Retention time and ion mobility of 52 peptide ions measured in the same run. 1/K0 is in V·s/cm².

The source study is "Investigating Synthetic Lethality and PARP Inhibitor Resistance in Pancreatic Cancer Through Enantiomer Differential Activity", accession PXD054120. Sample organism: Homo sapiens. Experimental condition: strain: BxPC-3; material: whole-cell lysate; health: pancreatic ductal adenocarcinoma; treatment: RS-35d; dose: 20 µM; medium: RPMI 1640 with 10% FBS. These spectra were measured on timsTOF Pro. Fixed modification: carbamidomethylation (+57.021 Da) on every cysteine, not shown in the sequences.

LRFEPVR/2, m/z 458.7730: 20.7 min, 1/K0 0.826
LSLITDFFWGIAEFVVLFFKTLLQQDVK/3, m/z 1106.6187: 59.0 min, 1/K0 1.250
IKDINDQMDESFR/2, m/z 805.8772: 26.6 min, 1/K0 1.043
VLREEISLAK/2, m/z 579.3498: 23.4 min, 1/K0 0.941
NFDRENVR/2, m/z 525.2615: 13.1 min, 1/K0 0.851
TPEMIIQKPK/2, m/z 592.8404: 20.8 min, 1/K0 0.941
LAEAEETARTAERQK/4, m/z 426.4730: 11.5 min, 1/K0 0.740
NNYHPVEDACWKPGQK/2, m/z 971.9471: 20.0 min, 1/K0 1.142
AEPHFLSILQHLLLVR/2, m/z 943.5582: 56.9 min, 1/K0 1.213
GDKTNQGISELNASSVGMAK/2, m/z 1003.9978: 27.1 min, 1/K0 1.166
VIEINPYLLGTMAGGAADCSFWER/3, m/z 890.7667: 57.3 min, 1/K0 1.175
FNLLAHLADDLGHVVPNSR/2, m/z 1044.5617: 49.2 min, 1/K0 1.283
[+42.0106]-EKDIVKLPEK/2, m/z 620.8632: 36.2 min, 1/K0 0.995
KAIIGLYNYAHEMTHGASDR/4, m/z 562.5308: 29.5 min, 1/K0 0.877
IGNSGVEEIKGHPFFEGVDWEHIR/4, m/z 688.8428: 38.7 min, 1/K0 0.964
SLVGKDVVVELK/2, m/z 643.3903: 30.5 min, 1/K0 0.999
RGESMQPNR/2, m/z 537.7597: 9.9 min, 1/K0 0.840
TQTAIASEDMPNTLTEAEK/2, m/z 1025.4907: 32.5 min, 1/K0 1.177
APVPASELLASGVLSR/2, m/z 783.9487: 42.9 min, 1/K0 1.077
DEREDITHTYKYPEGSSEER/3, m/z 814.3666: 21.2 min, 1/K0 0.930
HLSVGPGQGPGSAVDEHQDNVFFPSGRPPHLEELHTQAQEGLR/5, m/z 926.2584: 34.4 min, 1/K0 1.089
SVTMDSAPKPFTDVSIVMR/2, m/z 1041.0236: 40.7 min, 1/K0 1.217
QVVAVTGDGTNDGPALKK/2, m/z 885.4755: 21.9 min, 1/K0 1.173
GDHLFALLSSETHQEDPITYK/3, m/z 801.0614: 39.9 min, 1/K0 0.986
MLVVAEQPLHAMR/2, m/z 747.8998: 31.7 min, 1/K0 1.080
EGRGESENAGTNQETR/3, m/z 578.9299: 10.3 min, 1/K0 0.795
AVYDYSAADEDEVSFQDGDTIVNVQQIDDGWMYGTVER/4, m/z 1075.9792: 58.7 min, 1/K0 1.170
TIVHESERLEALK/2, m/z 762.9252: 22.1 min, 1/K0 1.069
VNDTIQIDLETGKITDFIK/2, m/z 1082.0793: 47.3 min, 1/K0 1.211
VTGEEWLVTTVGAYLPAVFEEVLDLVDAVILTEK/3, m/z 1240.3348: 58.9 min, 1/K0 1.346
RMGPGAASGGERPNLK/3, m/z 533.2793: 14.7 min, 1/K0 0.871
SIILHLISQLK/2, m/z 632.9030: 43.9 min, 1/K0 0.976
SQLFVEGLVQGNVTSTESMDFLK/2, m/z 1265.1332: 58.6 min, 1/K0 1.330
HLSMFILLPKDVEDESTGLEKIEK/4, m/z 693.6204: 44.3 min, 1/K0 0.978
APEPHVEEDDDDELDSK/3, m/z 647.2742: 21.7 min, 1/K0 0.841
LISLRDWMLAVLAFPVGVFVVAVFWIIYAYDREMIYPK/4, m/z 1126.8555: 58.9 min, 1/K0 1.318
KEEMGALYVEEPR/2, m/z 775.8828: 22.2 min, 1/K0 1.047
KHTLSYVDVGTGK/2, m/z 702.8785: 18.1 min, 1/K0 0.996
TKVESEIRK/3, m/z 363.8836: 10.5 min, 1/K0 0.691
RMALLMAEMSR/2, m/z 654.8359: 32.3 min, 1/K0 0.970
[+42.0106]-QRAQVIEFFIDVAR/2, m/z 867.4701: 26.5 min, 1/K0 1.164
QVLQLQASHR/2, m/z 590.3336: 18.1 min, 1/K0 0.935
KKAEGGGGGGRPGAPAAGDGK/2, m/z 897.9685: 7.2 min, 1/K0 1.065
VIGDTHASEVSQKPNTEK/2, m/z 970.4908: 14.4 min, 1/K0 1.165
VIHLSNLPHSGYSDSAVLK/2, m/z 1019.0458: 30.0 min, 1/K0 1.228
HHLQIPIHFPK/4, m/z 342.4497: 28.0 min, 1/K0 0.715
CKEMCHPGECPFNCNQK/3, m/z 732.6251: 16.7 min, 1/K0 0.878
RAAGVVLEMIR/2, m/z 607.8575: 31.0 min, 1/K0 0.930
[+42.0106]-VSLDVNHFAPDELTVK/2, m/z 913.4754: 39.7 min, 1/K0 1.153
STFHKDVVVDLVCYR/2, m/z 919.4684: 32.4 min, 1/K0 1.155
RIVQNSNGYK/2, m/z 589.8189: 11.2 min, 1/K0 0.902
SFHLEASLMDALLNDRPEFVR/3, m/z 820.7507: 52.1 min, 1/K0 1.053